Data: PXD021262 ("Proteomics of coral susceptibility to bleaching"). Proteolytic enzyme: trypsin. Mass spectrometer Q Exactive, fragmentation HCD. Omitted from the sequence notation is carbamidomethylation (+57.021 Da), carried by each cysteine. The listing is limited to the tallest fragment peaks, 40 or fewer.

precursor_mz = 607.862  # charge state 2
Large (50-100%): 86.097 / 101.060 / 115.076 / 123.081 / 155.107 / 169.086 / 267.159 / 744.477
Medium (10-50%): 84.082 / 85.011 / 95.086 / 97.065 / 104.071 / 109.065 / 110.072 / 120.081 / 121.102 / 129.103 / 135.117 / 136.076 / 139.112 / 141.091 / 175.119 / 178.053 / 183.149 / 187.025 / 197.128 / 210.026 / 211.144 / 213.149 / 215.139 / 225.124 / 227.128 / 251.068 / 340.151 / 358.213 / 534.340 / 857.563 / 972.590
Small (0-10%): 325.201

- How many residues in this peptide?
  It contains 10 residues.

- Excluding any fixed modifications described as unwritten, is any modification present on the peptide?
  The answer is no.

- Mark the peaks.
  175.12 y1
534.34 y4
744.48 y6
857.56 y7
972.59 y8
225.12 b2-H2O
340.15 b3-H2O
215.14 a2
358.21 int(PIF)
86.10 immonium L/I
120.08 immonium F

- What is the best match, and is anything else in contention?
  ELDLPIFVLR
Posterior probability: 99%

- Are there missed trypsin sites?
  There are none.

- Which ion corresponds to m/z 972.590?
  The signal at m/z 972.590 corresponds to y8, namely the last 8 residues (DLPIFVLR), charge 1+.

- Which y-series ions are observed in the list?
  y1, y4, y6, y7 and y8.